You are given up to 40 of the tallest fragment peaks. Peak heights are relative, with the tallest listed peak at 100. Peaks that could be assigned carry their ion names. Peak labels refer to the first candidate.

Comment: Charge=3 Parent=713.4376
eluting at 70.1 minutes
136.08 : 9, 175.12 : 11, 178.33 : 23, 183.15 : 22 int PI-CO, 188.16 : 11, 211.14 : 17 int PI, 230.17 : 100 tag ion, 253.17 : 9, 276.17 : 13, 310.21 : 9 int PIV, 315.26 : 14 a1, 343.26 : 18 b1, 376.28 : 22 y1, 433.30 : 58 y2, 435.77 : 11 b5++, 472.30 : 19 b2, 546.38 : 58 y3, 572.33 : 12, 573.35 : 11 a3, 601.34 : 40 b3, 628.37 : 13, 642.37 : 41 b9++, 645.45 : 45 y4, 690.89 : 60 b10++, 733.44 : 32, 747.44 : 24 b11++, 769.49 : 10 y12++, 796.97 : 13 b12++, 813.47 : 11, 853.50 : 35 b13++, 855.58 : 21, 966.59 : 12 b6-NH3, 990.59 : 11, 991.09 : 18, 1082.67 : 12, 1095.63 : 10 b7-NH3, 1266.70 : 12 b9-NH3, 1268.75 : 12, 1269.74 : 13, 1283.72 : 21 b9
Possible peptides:
- [TMT6plex]-IEEIRLEGNPIVLGK[TMT6plex] 99%
Formula: C91[13C]8H170N22[15N]2O27
Calculated monoisotopic mass: 2137.2876 Da
Precursor error: +1.6 ppm
Backbone bonds with an ion: 10 of 14
Protein match: Mimecan (OGN, P20774)
Organism: Homo sapiens
Precursor neutral mass: 2137.291 Da

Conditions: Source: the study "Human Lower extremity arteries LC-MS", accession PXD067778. In terms of species, the sample is from Homo sapiens. Conditions of this sample: material: lower extremity artery. Peptides were produced with trypsin as the protease. The mass spectrometer used was TripleTOF 5600, with HCD as the fragmentation method.